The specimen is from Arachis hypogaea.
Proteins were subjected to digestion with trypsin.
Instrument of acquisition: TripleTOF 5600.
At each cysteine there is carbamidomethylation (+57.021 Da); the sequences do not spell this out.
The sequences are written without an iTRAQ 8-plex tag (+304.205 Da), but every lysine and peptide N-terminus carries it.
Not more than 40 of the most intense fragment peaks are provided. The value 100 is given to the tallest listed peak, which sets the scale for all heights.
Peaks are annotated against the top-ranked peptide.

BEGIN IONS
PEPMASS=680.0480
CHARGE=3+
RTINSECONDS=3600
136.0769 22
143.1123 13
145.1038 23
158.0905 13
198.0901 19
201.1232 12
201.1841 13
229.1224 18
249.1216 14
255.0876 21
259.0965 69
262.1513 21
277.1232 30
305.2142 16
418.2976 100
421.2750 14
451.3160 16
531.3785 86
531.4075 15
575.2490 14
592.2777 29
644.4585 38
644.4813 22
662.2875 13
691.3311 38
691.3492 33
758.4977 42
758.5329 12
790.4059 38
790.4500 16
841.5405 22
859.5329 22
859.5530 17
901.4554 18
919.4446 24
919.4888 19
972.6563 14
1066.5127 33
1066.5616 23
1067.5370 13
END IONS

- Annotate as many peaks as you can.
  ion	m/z
y2	262.1513
y5	592.2777
y6	691.3311
y7	790.4059
y8	919.4446
y9	1066.5127
b1	418.2976
b2	531.3785
b3	644.4585
b4	758.4977
b5	859.5530
b6	972.6563
y1-17	158.0905
y5-17	575.2490
y8-18	901.4554
b5-18	841.5405
tag ion	305.2142

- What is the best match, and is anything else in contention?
  * LLINTLFEVVNSESR - 0.99

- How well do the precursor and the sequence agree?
  By calculation the m/z is 680.0544, which means an error of -9.4 ppm.

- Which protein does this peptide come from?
  AAA+ ATPase domain-containing protein (Ahy_A08g041238, A0A445C241), residues 666 to 680 (other genes whose proteins hold it: 1).

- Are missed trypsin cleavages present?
  The peptide contains none.

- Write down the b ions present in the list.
  b1, b2, b3, b4, b5 and b6.